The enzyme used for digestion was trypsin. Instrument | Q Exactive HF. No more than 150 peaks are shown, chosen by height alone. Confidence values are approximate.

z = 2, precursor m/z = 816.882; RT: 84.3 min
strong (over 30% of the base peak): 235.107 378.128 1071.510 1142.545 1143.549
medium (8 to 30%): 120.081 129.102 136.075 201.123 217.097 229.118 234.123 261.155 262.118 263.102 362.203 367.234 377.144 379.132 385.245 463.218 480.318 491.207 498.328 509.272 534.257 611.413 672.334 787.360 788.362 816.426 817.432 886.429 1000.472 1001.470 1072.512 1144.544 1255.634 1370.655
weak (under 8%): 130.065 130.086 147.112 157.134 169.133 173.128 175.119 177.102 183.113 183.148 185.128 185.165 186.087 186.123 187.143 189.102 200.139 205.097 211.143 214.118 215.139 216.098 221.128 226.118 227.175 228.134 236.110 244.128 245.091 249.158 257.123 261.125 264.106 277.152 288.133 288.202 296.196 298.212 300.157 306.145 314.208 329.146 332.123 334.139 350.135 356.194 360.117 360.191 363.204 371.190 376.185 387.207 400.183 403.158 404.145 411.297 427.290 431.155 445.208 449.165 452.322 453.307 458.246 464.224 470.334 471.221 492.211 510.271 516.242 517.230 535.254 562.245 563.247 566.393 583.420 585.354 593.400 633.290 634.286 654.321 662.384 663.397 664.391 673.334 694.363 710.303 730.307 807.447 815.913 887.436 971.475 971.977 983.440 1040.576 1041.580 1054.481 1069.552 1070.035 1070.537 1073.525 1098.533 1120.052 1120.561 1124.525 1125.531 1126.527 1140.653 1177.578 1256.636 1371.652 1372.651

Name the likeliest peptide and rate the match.
N[+0.9840]FDIAANVDYFTNK, 0.98

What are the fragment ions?
147.11 [y1], 261.16 [y2], 362.20 [y3], 509.27 [y4], 672.33 [y5], 787.36 [y6], 886.43 [y7], 1000.47 [y8], 1071.51 [y9], 1142.55 [y10], 1255.63 [y11], 1370.66 [y12], 263.10 [b2], 378.13 [b3], 562.25 [b5], 633.29 [b6], 129.10 [y1-18], 130.09 [y1-17], 244.13 [y2-17], 654.32 [y5-18], 983.44 [y8-17], 1054.48 [y9-17], 1124.53 [y10-18], 245.09 [b2-18], 360.12 [b3-18], 730.31 [b7-17], 235.11 [a2], 350.14 [a3], 534.26 [a5], 157.13 [int. IA-28], 185.13 [int. IA], 186.09 [int. AN], 186.12 [int. NV-28], 201.12 [int. DI-28], 214.12 [int. NV], 216.10 [int. TN], 229.12 [int. DI], 257.12 [int. AAN], 300.16 [int. DIA], 329.15 [int. NVD], 356.19 [int. AANV], 371.19 [int. DIAA], 376.19 [int. FDI], 400.18 [int. ANVD], 492.21 [int. NVDY], 120.08 [immonium F], 136.08 [immonium Y], 236.11 [a2+i], 264.11 [b2+i], 363.20 [y3+i], 379.13 [b3+i], 510.27 [y4+i], 563.25 [b5+i], 673.33 [y5+i], 788.36 [y6+i], 887.44 [y7+i], 1001.47 [y8+i], 1072.51 [y9+i], 1073.53 [y9+2i], 1143.55 [y10+i], 1144.54 [y10+2i], 1256.64 [y11+i], 1371.65 [y12+i], 1372.65 [y12+2i]